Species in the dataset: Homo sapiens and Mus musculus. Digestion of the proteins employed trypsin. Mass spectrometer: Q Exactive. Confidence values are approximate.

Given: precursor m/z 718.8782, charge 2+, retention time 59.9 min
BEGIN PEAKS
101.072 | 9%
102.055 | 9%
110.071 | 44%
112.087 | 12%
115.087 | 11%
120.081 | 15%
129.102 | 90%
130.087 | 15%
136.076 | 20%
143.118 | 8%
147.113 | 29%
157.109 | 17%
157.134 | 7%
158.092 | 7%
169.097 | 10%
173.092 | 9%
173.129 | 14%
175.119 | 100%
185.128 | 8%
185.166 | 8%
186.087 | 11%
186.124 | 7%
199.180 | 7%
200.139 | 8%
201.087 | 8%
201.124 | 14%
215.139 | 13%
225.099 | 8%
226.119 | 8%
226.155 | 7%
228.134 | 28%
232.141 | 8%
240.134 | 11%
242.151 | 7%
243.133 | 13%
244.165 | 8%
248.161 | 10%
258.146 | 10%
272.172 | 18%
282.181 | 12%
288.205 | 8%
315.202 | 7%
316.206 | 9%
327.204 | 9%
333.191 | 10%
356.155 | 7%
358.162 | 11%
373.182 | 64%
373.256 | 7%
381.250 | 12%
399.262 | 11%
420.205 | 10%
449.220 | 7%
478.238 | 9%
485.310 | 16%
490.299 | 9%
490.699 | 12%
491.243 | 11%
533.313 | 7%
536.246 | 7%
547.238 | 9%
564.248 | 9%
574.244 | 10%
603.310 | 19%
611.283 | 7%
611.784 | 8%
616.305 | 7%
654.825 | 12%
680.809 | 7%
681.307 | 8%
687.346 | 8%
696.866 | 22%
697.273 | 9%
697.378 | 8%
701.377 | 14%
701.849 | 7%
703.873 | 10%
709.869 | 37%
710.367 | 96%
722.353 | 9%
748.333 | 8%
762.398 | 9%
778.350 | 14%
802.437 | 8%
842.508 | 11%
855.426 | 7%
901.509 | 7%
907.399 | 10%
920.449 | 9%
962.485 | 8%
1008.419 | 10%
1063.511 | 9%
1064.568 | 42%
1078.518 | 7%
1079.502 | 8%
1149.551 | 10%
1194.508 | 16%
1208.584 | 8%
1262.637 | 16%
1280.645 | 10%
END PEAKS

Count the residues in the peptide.
13 amino acid residues.

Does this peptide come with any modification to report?
Modifications to report: none.

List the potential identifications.
RTDYVSPTASALR
Chance of being right: 99%

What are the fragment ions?
| m/z | ion |
|---|---|
| 112.087 | imm R-NH3 |
| 136.076 | imm Y |
| 157.109 | y_1-H2O |
| 158.092 | y_1-NH3 |
| 175.119 | y_1 |
| 288.205 | y_2 |
| 356.155 | b_3-NH3 |
| 373.182 | b_3 |
| 536.246 | b_4 |
| 709.869 | precursor-H2O++ |
| 710.367 | precursor-NH3++ |
| 722.353 | b_6 |
| 802.437 | y_8 |
| 901.509 | y_9 |
| 920.449 | b_8 |
| 1064.568 | y_10 |
| 1078.518 | b_10 |
| 1149.551 | b_11 |
| 1262.637 | b_12 |
| 1280.645 | y_12 |

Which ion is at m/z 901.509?
m/z 901.509 represents y_9, namely the last 9 residues (VSPTASALR), charge 1+.